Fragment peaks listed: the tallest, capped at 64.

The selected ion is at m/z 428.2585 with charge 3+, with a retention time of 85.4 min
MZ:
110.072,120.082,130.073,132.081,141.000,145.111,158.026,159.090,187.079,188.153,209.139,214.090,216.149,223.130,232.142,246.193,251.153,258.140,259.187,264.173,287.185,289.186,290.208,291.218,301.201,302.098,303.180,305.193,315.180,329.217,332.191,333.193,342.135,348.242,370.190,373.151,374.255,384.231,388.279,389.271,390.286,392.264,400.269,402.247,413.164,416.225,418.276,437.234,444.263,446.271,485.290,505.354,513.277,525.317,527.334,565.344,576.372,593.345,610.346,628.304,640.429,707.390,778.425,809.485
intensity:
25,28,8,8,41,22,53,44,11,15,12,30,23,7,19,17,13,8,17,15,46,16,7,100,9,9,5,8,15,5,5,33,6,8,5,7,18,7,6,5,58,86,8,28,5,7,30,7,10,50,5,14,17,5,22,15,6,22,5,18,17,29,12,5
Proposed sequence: [+144.1021]-STLFNAITK[+144.1021] [0.99]
Mods: an iTRAQ 4-plex tag on the N-terminus and an iTRAQ 4-plex tag on K9
Formula: C53[13C]6H99N13[15N]2O16
Calculated mass: 1281.7536 Da
Precursor error: +0.0 ppm
Matched intensity: 41%
Backbone bonds with an ion: 8 of 8
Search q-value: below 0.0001
Organism: Acidithiobacillus ferrooxidans
Precursor neutral mass: 1281.754 Da
Order not shown by the fragments: none
Assigned peaks: 120.082 is F immonium, 145.111 is tag ion, 232.142 is b1, 291.218 is y1, 305.193 is a2, 315.180 is b2-H2O, 333.193 is b2, 374.255 is y2-H2O, 392.264 is y2, 418.276 is a3, 446.271 is b3, 505.354 is y3, 576.372 is y4, 593.345 is b4, 707.390 is b5, 778.425 is b6

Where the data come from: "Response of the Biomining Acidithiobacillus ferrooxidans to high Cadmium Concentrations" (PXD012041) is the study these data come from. Organism: Acidithiobacillus ferrooxidans ATCC 53993. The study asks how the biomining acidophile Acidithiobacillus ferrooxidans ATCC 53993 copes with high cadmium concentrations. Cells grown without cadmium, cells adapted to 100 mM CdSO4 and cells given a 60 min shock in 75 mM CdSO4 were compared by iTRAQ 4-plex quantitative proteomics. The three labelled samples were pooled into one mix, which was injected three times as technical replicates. Cells washed, sonicated; proteins precipitated, reduced (TCEP), alkylated (MMTS), trypsin-digested, iTRAQ 4-plex labelled (114 control, 115 adapted 100 mM CdSO4, 116 75 mM CdSO4 shock), pooled; nanoLC C18 250 min gradient, TripleTOF 5600 IDA. Recorded for this sample: strain: ATCC 53993; material: cells; itraq mix: control (114), adapted to 100 mM CdSO4 (115), 60 min shock in 75 mM CdSO4 (116). The proteins underwent trypsin digestion. Data acquired on TripleTOF 5600.